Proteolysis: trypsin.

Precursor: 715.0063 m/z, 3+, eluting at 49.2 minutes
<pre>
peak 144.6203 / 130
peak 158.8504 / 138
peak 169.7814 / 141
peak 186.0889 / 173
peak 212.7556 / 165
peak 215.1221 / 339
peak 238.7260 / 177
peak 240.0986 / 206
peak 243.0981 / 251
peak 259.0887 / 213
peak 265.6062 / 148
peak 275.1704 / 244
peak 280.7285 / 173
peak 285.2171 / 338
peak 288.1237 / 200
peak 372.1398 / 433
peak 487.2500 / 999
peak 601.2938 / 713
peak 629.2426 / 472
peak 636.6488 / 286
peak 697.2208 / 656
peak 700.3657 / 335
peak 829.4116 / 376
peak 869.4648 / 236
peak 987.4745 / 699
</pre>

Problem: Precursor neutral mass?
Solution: Using (m/z − 1.00728) × 3, the mass is 2141.997 Da.

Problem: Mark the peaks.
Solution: b2 at 243.0981, y2 at 275.1704, b3 at 372.1398, y4 at 487.2500, y5 at 601.2938, b5 at 629.2426, y6 at 700.3657, y7 at 829.4116, y9 at 987.4745

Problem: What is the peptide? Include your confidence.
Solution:
#1 (ac)-AEEQEIVDSLSAEVNPDQK (99%)

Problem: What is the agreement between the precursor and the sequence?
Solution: Taking 715.0061 as the calculated m/z, the error equals +0.3 ppm.

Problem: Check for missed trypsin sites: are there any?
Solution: Missed sites: 0.

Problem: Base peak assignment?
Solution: The ion y4 accounts for m/z 487.2500: the last 4 residues (PDQK), charge 1+.